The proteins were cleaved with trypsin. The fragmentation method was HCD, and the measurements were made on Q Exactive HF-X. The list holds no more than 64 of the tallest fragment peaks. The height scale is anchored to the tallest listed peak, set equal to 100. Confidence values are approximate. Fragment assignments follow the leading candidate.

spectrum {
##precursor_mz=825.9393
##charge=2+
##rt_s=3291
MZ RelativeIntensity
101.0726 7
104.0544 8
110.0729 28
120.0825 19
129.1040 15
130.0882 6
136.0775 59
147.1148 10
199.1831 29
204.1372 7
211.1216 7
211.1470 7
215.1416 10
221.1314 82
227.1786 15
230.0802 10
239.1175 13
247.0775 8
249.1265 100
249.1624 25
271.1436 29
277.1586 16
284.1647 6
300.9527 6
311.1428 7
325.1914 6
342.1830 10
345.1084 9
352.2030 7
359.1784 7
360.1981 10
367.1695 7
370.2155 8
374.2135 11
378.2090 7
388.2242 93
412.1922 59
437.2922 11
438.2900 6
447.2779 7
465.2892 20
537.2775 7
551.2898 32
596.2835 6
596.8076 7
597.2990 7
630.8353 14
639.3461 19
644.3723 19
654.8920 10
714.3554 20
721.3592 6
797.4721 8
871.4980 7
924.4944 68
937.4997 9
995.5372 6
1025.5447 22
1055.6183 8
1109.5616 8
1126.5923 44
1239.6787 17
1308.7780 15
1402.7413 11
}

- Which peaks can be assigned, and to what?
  {"imm. F": 120.0825, "y1-H2O": 129.1040, "y1-NH3": 130.0882, "imm. Y": 136.0775, "y1": 147.1148, "y2": 204.1372, "internal-PI": 211.1470, "internal-IT": 215.1416, "a2": 221.1314, "b2": 249.1265, "internal-YI-CO": 249.1624, "internal-YI": 277.1586, "internal-FY": 311.1428, "internal-YIT-H2O": 360.1981, "y4-H2O": 370.2155, "internal-PIY": 374.2135, "internal-YIT": 378.2090, "y4": 388.2242, "b3": 412.1922, "internal-PIYY": 537.2775, "y5": 551.2898, "y6": 714.3554, "y8": 924.4944, "y9": 1025.5447, "y10-NH3": 1109.5616, "y10": 1126.5923, "y11": 1239.6787, "y12": 1402.7413}

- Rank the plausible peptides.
  TFYITTPIYYPSGK
Probability correct: 99%
Looks chimeric with: GVNAPGVAINLPGITEK, 2+, precursor 825.48. Ions: b3 271.1436, b4 342.1830, y6 644.3723, y8 871.4980, y10 1055.6183, y13 1308.7780